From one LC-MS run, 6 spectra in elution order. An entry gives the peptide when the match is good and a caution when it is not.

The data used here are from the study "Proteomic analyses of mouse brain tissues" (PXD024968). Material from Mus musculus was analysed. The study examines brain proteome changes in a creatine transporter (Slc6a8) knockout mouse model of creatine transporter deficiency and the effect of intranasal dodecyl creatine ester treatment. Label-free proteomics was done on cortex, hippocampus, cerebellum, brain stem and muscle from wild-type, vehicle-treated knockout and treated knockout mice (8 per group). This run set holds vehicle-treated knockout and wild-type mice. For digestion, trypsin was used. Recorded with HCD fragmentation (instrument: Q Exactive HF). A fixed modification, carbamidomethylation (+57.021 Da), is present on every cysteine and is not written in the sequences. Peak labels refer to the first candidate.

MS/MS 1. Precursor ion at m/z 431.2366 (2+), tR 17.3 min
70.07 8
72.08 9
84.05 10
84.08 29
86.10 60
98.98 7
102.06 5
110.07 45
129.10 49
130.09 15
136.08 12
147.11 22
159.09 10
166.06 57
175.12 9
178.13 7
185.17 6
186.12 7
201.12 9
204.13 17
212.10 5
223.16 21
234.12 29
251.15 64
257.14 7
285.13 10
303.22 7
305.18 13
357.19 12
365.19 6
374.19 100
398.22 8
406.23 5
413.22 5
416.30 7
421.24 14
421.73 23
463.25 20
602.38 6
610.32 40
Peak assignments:
  147.11 y1 +K
  204.13 y2 +G
  305.18 y3 +T
  406.23 y4 +T
  463.25 y5 +G
  610.32 y6 +F
  374.19 y7^2+ +H
  251.15 b2 +IH
  398.22 b3 +F
  129.10 y1-18
  130.09 y1-17
  186.12 y2-18
  365.19 y7-18^2+
  223.16 a2
  421.73 precursor-18^2+
  257.14 int. HF-28
  285.13 int. HF
  84.08 imm(K-17)
  86.10 imm(L/I)
  110.07 imm(H)
Assignment: IHFGTTGK as its M+1 isotope (probable)
Molecular formula: C39H61N11O11 | Calculated monoisotopic mass: 859.4552 Da

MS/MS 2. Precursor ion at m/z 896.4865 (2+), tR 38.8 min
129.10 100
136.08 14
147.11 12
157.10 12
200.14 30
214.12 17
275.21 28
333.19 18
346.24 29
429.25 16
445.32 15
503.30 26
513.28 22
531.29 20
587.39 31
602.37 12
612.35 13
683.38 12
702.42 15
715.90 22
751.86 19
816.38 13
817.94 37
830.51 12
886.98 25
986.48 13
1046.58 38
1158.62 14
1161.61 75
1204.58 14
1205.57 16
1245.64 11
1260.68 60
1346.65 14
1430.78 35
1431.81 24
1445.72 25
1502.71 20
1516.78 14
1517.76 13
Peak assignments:
  147.11 y1 +K
  275.21 y2 +K
  346.24 y3 +A
  445.32 y4 +V
  587.39 y6 +AA
  702.42 y7 +D
  830.51 y8 +K
  1046.58 y10 +SE
  1161.61 y11 +D
  1260.68 y12 +V
  1430.78 y14 +GL
  715.90 y14^2+
  817.94 y16^2+ +GF
  157.10 b2 +GV
  214.12 b3 +G
  531.29 b6 +FGL
  1204.58 b12
  1346.65 b14 +AA
  1445.72 b15 +V
  1516.78 b16 +A
  513.28 b6-18
  612.35 b7-18
  129.10 a2
  503.30 a6
  886.98 precursor-18^2+
  200.14 int. AK
Assignment: GVGFGLVDSEKDAAVAKK as its M+1 isotope (probable)
Molecular formula: C79H131N21O26 | Calculated monoisotopic mass: 1789.9574 Da

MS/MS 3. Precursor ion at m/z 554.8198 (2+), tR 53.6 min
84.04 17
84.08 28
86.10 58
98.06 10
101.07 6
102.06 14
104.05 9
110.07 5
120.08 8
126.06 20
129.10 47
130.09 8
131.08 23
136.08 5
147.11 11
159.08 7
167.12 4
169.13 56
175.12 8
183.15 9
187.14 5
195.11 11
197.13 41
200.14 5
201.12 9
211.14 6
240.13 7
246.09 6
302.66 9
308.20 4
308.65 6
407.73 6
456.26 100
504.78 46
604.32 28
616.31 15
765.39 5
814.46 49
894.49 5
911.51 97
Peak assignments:
  175.12 y1 +R
  604.32 y5
  302.66 y5^2+
  814.46 y7 +PL
  407.73 y7^2+
  911.51 y8 +P
  456.26 y8^2+
  504.78 y9^2+ +P
  197.13 b2 +VP
  894.49 y8-17
  169.13 a2
  167.12 int. PP-28
  183.15 int. PL-28
  195.11 int. PP
  211.14 int. PL
  308.20 int. PPL
  84.04 imm(Q-17)
  86.10 imm(L/I)
  101.07 imm(Q)
  120.08 imm(F)
Assignment: VPPPLPQFGR as its M+1 isotope (favoured)

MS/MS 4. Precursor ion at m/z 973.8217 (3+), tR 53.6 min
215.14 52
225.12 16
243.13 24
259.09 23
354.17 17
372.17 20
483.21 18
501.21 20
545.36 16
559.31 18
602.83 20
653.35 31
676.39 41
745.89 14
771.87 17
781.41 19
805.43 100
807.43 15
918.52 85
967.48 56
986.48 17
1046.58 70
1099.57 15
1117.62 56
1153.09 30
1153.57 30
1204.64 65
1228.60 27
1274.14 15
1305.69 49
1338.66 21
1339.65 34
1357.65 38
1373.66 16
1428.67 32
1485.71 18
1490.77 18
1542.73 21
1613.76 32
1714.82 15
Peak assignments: nothing assigned
Assignment: no peptide assigned

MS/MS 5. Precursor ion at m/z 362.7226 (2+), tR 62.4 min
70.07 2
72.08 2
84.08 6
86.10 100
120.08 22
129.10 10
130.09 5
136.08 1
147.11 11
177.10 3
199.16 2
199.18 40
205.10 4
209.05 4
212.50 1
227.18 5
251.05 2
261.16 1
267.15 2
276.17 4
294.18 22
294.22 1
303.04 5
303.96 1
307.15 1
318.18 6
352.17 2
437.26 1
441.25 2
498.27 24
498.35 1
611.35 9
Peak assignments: nothing assigned
Assignment: no reliable match

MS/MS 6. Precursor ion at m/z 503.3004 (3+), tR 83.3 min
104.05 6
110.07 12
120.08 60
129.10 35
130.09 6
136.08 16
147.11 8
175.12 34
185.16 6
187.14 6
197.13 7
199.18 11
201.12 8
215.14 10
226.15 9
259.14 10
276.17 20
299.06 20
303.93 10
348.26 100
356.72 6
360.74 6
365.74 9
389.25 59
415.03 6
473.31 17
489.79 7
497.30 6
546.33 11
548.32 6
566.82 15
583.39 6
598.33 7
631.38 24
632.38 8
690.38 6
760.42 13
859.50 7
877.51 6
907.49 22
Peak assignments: nothing assigned
Assignment: none found